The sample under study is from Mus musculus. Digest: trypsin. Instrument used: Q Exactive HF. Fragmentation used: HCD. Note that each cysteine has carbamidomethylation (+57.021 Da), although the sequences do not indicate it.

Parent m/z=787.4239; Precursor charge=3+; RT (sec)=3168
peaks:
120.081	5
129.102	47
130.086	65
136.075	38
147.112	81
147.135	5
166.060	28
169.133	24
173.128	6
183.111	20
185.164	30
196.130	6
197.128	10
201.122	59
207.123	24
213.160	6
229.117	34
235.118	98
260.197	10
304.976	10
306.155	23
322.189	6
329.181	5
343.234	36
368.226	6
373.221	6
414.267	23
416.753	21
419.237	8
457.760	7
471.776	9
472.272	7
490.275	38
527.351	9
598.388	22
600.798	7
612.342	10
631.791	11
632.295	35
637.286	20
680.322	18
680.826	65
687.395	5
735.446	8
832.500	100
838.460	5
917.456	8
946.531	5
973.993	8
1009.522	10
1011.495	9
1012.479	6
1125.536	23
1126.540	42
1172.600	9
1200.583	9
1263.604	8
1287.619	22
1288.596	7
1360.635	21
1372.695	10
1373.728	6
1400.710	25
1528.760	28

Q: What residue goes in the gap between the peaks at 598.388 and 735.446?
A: Here the gap is 137.058, a match for histidine (H) with its residue mass of 137.059.

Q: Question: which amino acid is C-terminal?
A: K (lysine).

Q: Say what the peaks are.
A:
832.500: y8
235.118: int(PH)
147.112: y1
130.086: y1-NH3
201.122: a2
129.102: y1-H2O
490.275: int(PHALA)
343.234: y3
229.117: b2
185.164: int(VI-CO)
1528.760: b13
1400.710: b12
207.123: int(PH-CO)
169.133: int(PV-CO)
414.267: y4
306.155: int(PHA)
1287.619: b11
598.388: y6
416.753: y8++
612.342: b5
1009.522: b18++
197.128: int(PV)
1200.583: b10
527.351: y5
1172.600: a10
917.456: b16++
419.237: int(PHAL)
973.993: b17++
735.446: y7
472.272: y9-NH3++
600.798: b10++
368.226: y7++
213.160: int(VI)
329.181: int(SLQ)
120.081: F immonium
838.460: b7-H2O

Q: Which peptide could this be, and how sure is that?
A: EVINRPFTNESLQPHALAPVK
Estimated probability: 99%

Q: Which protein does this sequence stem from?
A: Kinesin-like protein KIF22 (Kif22, Q3V300), residues 362 to 382.